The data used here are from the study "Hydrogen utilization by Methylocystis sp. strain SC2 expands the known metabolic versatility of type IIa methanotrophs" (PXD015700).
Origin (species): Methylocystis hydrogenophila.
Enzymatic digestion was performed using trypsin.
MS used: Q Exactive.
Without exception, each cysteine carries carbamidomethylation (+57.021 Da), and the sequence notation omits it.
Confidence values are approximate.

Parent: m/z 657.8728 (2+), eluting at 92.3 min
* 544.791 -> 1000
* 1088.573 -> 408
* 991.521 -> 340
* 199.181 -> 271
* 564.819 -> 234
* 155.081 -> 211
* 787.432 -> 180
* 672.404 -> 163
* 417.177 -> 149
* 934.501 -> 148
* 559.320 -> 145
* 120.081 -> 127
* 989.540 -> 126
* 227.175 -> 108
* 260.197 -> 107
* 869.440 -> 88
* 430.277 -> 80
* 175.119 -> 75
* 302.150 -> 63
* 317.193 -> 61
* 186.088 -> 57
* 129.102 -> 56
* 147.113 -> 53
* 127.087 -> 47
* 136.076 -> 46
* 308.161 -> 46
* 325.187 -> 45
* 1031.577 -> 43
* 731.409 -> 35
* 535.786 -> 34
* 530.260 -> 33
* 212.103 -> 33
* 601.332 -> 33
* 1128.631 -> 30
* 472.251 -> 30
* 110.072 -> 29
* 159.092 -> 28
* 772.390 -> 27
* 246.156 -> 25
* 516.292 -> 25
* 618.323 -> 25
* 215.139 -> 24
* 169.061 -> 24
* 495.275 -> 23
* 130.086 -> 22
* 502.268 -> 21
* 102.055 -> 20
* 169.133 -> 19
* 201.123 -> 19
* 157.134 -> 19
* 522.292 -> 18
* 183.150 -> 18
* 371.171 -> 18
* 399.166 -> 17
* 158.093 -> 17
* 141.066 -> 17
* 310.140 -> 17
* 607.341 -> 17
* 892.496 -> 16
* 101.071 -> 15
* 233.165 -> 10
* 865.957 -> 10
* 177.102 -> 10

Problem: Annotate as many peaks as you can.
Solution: {"y1": 175.119, "y2": 246.156, "y3": 317.193, "y4": 430.277, "y5": 559.320, "y6": 672.404, "y7": 787.432, "y8": 934.501, "y9": 991.521, "y10": 1088.573, "y10²⁺": 544.791, "y11²⁺": 601.332, "b2": 227.175, "y1-NH3": 158.093, "y10-H2O²⁺": 535.786, "a2": 199.181, "int(PG-CO)": 127.087, "int(PG)": 155.081, "int(PGF)": 302.150, "int(PGFD)": 417.177, "int(PGFDL)": 530.260, "E immonium": 102.055, "F immonium": 120.081}

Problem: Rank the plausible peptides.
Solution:
  ILPGFDLEIAAR (confidence 0.99)

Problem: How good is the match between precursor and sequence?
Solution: Taking 657.8744 as the calculated m/z, the error equals -2.5 ppm.